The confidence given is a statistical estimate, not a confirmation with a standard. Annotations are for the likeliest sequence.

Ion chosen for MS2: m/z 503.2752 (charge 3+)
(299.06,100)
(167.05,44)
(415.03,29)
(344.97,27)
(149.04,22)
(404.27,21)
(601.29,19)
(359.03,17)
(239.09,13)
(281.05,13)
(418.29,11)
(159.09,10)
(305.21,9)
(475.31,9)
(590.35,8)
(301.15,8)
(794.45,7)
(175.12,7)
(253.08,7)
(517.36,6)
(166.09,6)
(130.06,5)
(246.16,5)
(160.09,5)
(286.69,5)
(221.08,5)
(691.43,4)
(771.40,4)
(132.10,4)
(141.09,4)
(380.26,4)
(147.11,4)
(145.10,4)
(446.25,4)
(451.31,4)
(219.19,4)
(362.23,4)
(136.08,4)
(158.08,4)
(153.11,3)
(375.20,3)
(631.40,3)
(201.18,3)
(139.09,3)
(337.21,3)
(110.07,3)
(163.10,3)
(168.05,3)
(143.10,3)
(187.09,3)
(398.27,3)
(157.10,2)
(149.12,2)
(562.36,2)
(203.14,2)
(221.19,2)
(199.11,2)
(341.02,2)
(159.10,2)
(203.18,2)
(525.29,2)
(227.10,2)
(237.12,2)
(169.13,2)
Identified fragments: y1 +R (175.12); y2 +A (246.16); y3 +E (375.20); y5 +PE (601.29); y5 2+ (301.15); y7 +GL (771.40); b1 +(itraq8)-V (404.27); b2 +W (590.35); b4 +FG (794.45); a2 (562.36); W immonium (159.09)
Peptide: (itraq8)-VWFGLPEEAR
Est. probability: 0.99
Not ruled out: none
Mods: an iTRAQ 8-plex tag on the N-terminus
Formula: C64[13C]7H106N17[15N]O18
Monoisotopic mass: 1506.8138 Da
Mass error: -6.6 ppm
Matched intensity: 18%
Cleavages seen: 8 of 9
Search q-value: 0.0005
Source protein: Uncharacterized protein (C7M84_022236, A0A3R7MJS8)
Taxon: Penaeus vannamei
Cleavage: one end was not made by the enzyme
Order taken from the database: P6-E7

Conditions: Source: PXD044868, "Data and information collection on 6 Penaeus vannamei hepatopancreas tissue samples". The analysed material came from Penaeus vannamei. Enzymatic digestion was performed using trypsin. Instrument of acquisition: Q Exactive HF.